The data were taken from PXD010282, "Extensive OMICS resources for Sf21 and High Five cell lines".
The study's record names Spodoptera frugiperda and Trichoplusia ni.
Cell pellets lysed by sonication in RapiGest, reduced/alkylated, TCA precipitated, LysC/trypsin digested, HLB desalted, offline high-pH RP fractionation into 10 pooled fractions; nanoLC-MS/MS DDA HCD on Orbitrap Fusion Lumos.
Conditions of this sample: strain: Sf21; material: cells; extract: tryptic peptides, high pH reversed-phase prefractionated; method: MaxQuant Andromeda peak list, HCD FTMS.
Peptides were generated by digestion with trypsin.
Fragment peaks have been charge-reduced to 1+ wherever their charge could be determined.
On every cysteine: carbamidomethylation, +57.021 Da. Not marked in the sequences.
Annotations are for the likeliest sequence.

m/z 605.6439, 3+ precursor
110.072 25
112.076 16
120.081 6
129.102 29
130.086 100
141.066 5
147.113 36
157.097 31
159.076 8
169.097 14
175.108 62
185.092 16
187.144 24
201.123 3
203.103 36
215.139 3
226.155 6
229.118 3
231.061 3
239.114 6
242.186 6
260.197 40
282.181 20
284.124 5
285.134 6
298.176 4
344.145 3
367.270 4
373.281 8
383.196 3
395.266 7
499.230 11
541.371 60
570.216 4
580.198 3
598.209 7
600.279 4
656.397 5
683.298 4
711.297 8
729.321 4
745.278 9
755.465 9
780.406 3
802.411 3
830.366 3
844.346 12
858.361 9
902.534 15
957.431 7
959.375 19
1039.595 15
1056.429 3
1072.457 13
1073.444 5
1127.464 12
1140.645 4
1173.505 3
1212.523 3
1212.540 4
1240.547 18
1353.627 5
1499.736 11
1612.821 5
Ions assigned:
147.113,y1+ +K
260.197,y2+ +L
373.281,y3+ +I
187.144,y3++
541.371,y5+ +PA
656.397,y6+ +D
755.465,y7+ +V
902.534,y8+ +F
1039.595,y9+ +H
1140.645,y10+ +T
1499.736,y13+ +DDE
1612.821,y14+ +I
203.103,b2+ +TT
129.102,y1-H2O+
130.086,y1-NH3+
242.186,y2-H2O+
185.092,b2-H2O+
298.176,b3-H2O+
175.108,a2+
169.097,int. PA
201.123,int. ID-CO
215.139,int. TI
229.118,int. ID
231.061,int. DD
239.114,int. TH
282.181,int. PAI
284.124,int. DPA
285.134,int. HF
344.145,int. IDD
383.196,int. VDPA
395.266,int. PAIL
499.230,int. HFVD
110.072,imm H
120.081,imm F
Proposed sequence: TTIDDETHFVDPAILK [secure]
PTMs: none | Elemental formula: C81H127N19O28 | Precursor mass error: +0.0 ppm | Share of listed intensity explained: 72%